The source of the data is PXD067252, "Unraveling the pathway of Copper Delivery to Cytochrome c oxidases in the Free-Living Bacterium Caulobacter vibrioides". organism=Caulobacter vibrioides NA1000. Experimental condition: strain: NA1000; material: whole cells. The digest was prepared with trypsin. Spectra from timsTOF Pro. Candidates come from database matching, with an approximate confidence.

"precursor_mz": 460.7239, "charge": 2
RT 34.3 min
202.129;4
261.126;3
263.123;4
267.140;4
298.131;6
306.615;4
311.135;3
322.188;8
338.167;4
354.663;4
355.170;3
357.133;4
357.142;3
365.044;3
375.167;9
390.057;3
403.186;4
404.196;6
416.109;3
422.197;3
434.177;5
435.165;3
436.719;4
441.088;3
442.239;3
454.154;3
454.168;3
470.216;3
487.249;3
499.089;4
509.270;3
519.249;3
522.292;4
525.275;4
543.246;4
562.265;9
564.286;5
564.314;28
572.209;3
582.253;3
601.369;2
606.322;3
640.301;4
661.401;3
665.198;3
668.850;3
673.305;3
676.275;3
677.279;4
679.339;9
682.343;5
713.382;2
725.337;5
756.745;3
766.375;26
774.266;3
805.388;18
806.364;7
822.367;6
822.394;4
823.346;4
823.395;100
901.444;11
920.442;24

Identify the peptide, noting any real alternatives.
{"PGSDLEFR": "strong"}

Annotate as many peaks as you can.
322.188: y2, 564.314: y4, 679.339: y5, 766.375: y6, 823.395: y7, 357.142: b4, 805.388: y7-H2O, 806.364: y7-NH3, 920.442: precursor